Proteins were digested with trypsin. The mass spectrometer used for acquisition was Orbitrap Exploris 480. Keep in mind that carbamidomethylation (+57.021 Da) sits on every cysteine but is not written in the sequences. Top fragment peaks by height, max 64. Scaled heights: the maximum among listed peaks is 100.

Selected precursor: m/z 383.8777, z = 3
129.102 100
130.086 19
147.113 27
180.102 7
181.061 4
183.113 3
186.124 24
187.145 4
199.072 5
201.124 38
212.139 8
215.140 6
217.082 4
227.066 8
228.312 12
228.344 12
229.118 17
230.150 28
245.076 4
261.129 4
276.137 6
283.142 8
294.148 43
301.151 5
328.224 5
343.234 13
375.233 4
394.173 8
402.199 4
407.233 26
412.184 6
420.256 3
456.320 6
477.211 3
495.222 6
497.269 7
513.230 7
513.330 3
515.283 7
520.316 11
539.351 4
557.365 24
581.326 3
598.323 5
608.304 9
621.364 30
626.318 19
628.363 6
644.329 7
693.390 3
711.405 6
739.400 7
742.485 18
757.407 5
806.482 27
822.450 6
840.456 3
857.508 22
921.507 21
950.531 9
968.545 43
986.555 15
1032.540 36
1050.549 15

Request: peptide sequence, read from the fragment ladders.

The precursor appears at m/z 383.8777 with charge 3+; its neutral mass is 1148.611 Da.

y series, read from the C-terminus, beginning at water plus a proton (19.018):
y1 147.113: +128.095 = K
y2 294.148: +147.035 = M(+15.99)
y3 407.233: +113.085 = L/I
y4 520.316: +113.083 = L/I
y5 621.364: +101.048 = T
y7 806.482: +185.118 = maybe G + K; order not shown
y8 921.507: +115.025 = D
y9 1050.549: +129.042 = E
How far from the last y ion to MH+? 99.07 = V

These singly charged ions give only part of the sequence: VED<gap 185.118>TLLM(ox)K. Leu and Ile weigh the same, so both are written L.

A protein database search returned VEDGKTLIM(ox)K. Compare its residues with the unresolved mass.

Gap 185.118 -> GK (185.116)
Whole peptide: calculated 1148.611 Da, measured 1148.611.

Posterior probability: 0.99
Peak annotations: 129.102: y1-H2O; 294.148: y2; 201.124: a2; 1032.540: y9-H2O; 621.364: y5; 230.150: y2-CH4SO; 806.482: y7; 147.113: y1; 407.233: y3; 557.365: y5-CH4SO; 857.508: y8-CH4SO; 921.507: y8; 130.086: y1-NH3; 742.485: y7-CH4SO; 229.118: b2; 1050.549: y9; 986.555: y9-CH4SO; 343.234: y3-CH4SO; 520.316: y4; 456.320: y4-CH4SO; 276.137: y2-H2O; 328.224: int(TLI); 301.151: int(DGK); 402.199: int(DGKT); 375.233: y6(2+)